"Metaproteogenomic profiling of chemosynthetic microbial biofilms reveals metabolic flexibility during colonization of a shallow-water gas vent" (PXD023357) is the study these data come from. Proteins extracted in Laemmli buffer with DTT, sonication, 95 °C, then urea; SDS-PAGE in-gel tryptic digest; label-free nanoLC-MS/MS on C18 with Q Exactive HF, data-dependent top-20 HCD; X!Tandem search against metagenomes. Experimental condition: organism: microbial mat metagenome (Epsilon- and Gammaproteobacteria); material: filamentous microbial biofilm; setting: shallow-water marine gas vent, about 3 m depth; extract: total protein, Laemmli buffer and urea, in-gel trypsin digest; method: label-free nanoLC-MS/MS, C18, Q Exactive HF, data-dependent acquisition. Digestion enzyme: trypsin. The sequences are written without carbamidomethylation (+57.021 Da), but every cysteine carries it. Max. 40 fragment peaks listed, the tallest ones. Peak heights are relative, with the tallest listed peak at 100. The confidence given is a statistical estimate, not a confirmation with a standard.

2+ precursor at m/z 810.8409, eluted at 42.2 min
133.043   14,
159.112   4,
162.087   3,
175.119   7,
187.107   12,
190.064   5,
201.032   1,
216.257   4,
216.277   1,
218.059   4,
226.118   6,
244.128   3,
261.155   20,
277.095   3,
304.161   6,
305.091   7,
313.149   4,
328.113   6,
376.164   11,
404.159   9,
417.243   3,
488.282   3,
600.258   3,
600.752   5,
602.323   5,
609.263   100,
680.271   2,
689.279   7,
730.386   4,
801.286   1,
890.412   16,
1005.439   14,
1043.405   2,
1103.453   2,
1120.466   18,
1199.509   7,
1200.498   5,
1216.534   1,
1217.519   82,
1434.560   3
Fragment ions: 609.263 y10^2, 1217.519 y10, 1120.466 y9, 890.412 y7, 1005.439 y8, 133.043 Imm-C(cam), 187.107 b2, 376.164 a4, 404.159 b4, 689.279 y11^2, 305.091 internal SGC, 175.119 y1, 1199.509 y10-H2O, 304.161 y2, 226.118 b3-H2O, 328.113 internal PN(deam)D, 602.323 y5, 190.064 internal GC-CO, 600.752 y10-NH3^2, 1200.498 y10-NH3, 730.386 y6, 218.059 internal GC, 159.112 a2, 417.243 y3, 600.258 y10-H2O^2, 244.128 b3, 488.282 y4, 1434.560 y12, 680.271 y11-H2O^2
What it could be: {"VSGCPN(deam)DCQNAIER": "99%"}
Modifications: deamidation on N6
Elemental formula: C62H101N21O26S2
Error: +0.3 ppm